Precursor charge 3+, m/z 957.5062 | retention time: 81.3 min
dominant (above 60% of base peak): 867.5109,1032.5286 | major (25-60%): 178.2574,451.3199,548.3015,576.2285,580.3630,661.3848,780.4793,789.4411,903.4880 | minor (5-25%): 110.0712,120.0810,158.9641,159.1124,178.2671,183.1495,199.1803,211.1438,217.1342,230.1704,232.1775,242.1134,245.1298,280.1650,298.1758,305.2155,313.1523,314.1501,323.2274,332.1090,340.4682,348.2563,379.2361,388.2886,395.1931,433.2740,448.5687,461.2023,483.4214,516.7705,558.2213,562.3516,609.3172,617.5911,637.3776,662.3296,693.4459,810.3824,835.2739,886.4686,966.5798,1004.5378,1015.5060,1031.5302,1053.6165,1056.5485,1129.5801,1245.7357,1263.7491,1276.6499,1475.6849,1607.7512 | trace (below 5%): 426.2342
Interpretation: (tmtpro)-QDLQNEPFSEDPLSVSSLEK(tmtpro) (0.99)
PTMs: a TMTpro tag on the N-terminus and a TMTpro tag on K20; Theoretical neutral mass: 2869.4842 Da; Error: +4.4 ppm; Share of listed intensity explained: 72%; Cleavages seen: 16 of 19; Observed mass: 2869.497 Da; Order not fixed by the main ion series: S9-D11, P12-L13
Peak assignments: imm F 120.0810, int PL-CO 183.1495, int PL 211.1438, int PF-CO 217.1342, int PF 245.1298, int PLS-H2O 280.1650, int PLS 298.1758, intact tag 305.2155, int SED 332.1090, b1 433.2740, y1 451.3199, int EPFS 461.2023, b2 548.3015, y2-H2O 562.3516, int PFSED 576.2285, y2 580.3630, b3 661.3848, y3 693.4459, y4 780.4793, b4 789.4411, y5 867.5109, b5 903.4880, y6 966.5798, a6 1004.5378, b6-NH3 1015.5060, b6 1032.5286, y7 1053.6165, b7 1129.5801, y9-H2O 1245.7357, y9 1263.7491, b8 1276.6499, b11 1607.7512

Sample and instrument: The sample material stems from Mus musculus. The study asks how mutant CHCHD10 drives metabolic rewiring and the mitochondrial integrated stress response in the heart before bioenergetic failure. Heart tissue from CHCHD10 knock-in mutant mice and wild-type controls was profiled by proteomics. Conditions of this sample: material: heart. Peptides were generated by digestion with trypsin. Acquisition details: instrument Orbitrap Fusion Lumos, fragmentation HCD.